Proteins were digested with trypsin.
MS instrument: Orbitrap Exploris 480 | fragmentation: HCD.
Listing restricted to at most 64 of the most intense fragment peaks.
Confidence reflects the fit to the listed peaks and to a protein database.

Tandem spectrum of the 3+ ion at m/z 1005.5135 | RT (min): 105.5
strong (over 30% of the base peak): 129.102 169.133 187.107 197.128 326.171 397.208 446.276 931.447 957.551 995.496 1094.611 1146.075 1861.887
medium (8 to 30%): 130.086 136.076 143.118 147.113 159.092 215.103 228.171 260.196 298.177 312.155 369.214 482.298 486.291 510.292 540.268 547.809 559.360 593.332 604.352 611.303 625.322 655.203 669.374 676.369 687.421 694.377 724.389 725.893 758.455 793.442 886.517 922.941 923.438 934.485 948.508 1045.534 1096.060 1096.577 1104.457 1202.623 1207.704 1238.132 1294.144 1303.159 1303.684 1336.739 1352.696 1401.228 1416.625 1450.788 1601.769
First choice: DVPVEALTTVKPYC(triox)NEIHAQAQLWLK
Probability correct: 90%
Modified residues: trioxidation on C14
Elemental formula: C135H212N34O42S
Calculated monoisotopic mass: 3013.5219 Da
Precursor mass error: -1.1 ppm
Assignments:
m/z 147.113: y1
m/z 260.196: y2
m/z 446.276: y3
m/z 559.360: y4
m/z 687.421: y5
m/z 758.455: y6
m/z 886.517: y7
m/z 957.551: y8
m/z 1094.611: y9
m/z 547.809: y9 2+
m/z 1207.704: y10
m/z 604.352: y10 2+
m/z 1336.739: y11
m/z 1450.788: y12
m/z 725.893: y12 2+
m/z 1601.769: y13
m/z 1861.887: y15
m/z 931.447: y15 2+
m/z 995.496: y16 2+
m/z 1146.075: y19 2+
m/z 1202.623: y20 2+
m/z 1238.132: y21 2+
m/z 215.103: b2
m/z 312.155: b3
m/z 540.268: b5
m/z 611.303: b6
m/z 724.389: b7
m/z 129.102: y1-H2O
m/z 130.086: y1-NH3
m/z 922.941: y15-NH3 2+
m/z 1294.144: y22-NH3 2+
m/z 187.107: a2
m/z 169.133: int. VP-CO
m/z 197.128: int. VP
m/z 228.171: int. VK
m/z 326.171: int. PVE
m/z 397.208: int. PVEA
m/z 510.292: int. PVEAL
m/z 655.203: int. PYC(triox)NE
m/z 136.076: immonium Y
m/z 159.092: immonium W
m/z 923.438: y15-NH3 2+ 13C